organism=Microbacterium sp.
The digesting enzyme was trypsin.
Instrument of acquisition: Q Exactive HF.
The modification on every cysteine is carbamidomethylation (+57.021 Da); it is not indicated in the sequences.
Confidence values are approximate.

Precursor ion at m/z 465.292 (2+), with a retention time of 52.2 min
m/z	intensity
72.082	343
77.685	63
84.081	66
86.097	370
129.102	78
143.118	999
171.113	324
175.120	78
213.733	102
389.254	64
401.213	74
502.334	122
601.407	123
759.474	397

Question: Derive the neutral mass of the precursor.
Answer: 928.569 Da, where the mass equals 2 times (m/z − 1.00728).

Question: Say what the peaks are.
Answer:
72.082  immonium V
86.097  immonium L/I
143.118  a_2
171.113  b_2
389.254  y_3
502.334  y_4
601.407  y_5
759.474  y_7

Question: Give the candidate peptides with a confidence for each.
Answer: {"AVGTVLIRT": "95%"}

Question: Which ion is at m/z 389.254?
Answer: Ion: y_3. m/z: 389.254. Corresponds to the last 3 residues (IRT), charge 1+.

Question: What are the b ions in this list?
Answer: b2.